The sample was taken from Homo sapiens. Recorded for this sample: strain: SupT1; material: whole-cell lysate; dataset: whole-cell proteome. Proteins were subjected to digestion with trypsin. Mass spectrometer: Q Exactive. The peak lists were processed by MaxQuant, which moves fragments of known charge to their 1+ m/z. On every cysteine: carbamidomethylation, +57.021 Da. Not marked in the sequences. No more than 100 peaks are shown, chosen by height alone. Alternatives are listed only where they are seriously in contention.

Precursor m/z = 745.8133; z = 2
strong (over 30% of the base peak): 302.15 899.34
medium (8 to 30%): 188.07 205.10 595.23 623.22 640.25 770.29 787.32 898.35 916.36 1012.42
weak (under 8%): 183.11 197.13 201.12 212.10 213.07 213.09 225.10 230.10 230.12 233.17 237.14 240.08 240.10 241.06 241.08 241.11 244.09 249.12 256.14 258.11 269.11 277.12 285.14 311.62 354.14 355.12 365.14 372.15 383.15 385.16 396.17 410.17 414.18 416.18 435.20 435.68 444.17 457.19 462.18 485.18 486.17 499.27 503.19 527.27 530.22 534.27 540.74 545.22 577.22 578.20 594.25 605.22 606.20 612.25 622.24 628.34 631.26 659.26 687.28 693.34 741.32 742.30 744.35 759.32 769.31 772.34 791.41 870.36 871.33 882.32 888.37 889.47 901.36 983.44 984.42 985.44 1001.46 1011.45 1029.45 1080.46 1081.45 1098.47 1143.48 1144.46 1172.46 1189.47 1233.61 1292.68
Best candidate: QENMHFEICPW 99%
Calculated mass: 1489.6119 Da
Source protein: Adenosine deaminase (ADA, P00813)
Residues: 254-264
Measured neutral mass: 1489.612 Da
Order taken from the database: Q1-E2
Fragment annotation:
  205.10 y1+
  302.15 y2+
  462.18 y3+
  258.11 b2+
  372.15 b3+
  503.19 b4+
  640.25 b5+
  787.32 b6+
  916.36 b7+
  1029.45 b8+
  1189.47 b9+
  444.17 y3-H2O+
  240.10 b2-H2O+
  241.08 b2-NH3+
  354.14 b3-H2O+
  355.12 b3-NH3+
  485.18 b4-H2O+
  486.17 b4-NH3+
  622.24 b5-H2O+
  623.22 b5-NH3+
  311.62 b5-H2O++
  769.31 b6-H2O+
  770.29 b6-NH3+
  385.16 b6-H2O++
  898.35 b7-H2O+
  899.34 b7-NH3+
  1011.45 b8-H2O+
  1012.42 b8-NH3+
  1172.46 b9-NH3+
  230.12 a2+
  612.25 a5+
  759.32 a6+
  888.37 a7+
  1001.46 a8+
  241.11 MH-CO internal
  244.09 EN internal
  249.12 FE-CO internal
  269.11 MH internal
  277.12 FE internal
  285.14 HF internal
  383.15 NMH internal
  396.17 HFE-H2O internal
  414.18 HFE internal
  416.18 MHF internal
  530.22 NMHF internal
  545.22 MHFE internal